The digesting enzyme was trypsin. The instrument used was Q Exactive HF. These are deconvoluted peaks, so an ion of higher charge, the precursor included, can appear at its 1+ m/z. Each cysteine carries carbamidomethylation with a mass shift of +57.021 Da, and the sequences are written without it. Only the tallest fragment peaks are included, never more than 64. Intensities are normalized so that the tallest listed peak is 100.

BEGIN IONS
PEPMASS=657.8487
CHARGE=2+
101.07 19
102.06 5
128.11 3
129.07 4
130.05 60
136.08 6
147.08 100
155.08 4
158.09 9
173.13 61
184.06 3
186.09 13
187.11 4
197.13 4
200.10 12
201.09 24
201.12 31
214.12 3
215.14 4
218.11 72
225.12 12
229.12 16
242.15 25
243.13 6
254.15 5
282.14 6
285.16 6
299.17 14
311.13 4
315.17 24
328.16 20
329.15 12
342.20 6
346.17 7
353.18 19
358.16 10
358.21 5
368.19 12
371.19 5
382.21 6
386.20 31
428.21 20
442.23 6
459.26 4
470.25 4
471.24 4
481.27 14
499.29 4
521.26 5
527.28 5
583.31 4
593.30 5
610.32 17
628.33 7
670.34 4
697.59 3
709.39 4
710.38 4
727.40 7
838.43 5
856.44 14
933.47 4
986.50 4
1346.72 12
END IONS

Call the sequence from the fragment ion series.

The uncharged mass of the precursor at m/z 657.8487 (2+) is 1313.683 Da.

The y ladder begins at 19.018 (water plus a proton) and is read from the C-terminus:
y1 147.08: +128.06 = Q
y2 218.11: +71.03 = A
y3 346.17: +128.06 = Q
y4 459.26: +113.09 = L/I
Remaining mass between the last y ion and MH+: 855.43 = a gap of unknown composition

b ions: N-terminus first, starting mass one proton (1.007):
b2 201.12: +200.11 = maybe L/I + S, or T + V; order not shown
b3 315.17: +114.05 = N
b4 386.20: +71.03 = A
b5 499.29: +113.09 = L/I
b6 628.33: +129.04 = E
b7 727.40: +99.07 = V
b8 856.44: +129.04 = E

Result: {200.11}NALEVELQAQ, incomplete where a mass is shown. I and L are not distinguished.

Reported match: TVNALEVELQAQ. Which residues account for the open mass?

- TV: calculated 200.116, observed 200.11
Its calculated mass is 1313.683 Da, and the precursor gives 1313.683.

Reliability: high
Interpreted peaks:
101.07  immonium Q
102.06  immonium E
129.07  y1-H2O
130.05  y1-NH3
147.08  y1
158.09  int NA-CO
173.13  a2
186.09  int NA
200.10  y2-H2O
201.09  y2-NH3
201.12  b2
214.12  int VN
215.14  int LE-CO
218.11  y2
225.12  int LE-H2O
229.12  int EV
242.15  int LQ
243.13  int LE
285.16  int VNA
299.17  int NAL
315.17  b3
328.16  y3-H2O
329.15  y3-NH3
342.20  int LEV
346.17  y3
353.18  int ELQ-H2O
358.16  int EVE
358.21  a4
368.19  b4-H2O
371.19  int ELQ
386.20  b4
428.21  int NALE
442.23  y4-NH3
459.26  y4
471.24  int LEVE
481.27  b5-H2O
499.29  b5
610.32  b6-H2O
628.33  b6
670.34  y6-NH3
709.39  b7-H2O
710.38  b7-NH3
727.40  b7
838.43  b8-H2O
856.44  b8